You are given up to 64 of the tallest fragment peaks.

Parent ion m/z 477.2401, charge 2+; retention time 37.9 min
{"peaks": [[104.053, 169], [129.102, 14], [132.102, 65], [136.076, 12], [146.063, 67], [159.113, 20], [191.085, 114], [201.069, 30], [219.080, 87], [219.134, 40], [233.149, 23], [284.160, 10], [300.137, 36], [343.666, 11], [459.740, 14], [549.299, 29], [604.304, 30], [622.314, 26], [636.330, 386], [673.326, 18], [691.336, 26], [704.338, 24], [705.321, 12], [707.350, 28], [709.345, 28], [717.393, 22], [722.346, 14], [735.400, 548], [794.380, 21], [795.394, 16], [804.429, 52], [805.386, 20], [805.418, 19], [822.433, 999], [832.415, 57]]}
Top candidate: MSVSRSSSL
Confidence: confident, 99%
PTMs: none; Calculated mass: 952.4648 Da; Share of listed intensity explained: 82%; Backbone bonds with an ion: 6 of 8; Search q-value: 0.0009; Residues the ladder does not order: R5-S7
Peak identities: 104.053 is Imm-M, 132.102 is y1, 191.085 is a2, 201.069 is b2-H2O, 219.080 is b2, 219.134 is y2, 300.137 is b3-H2O, 549.299 is y5, 636.330 is y6, 717.393 is y7-H2O, 735.400 is y7, 822.433 is y8

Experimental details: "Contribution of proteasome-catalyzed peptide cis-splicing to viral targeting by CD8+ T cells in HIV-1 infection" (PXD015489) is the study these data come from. Taxon: Homo sapiens. Sample conditions: strain: CD4.221 HLA-C*03:03 transfectant; material: B cell line cells; treatment: HIV-1 NL4-3 infection; extract: HLA class I-bound peptides (W6/32 immunoprecipitation). Protease digestion: not performed. Acquired on Orbitrap Fusion Lumos.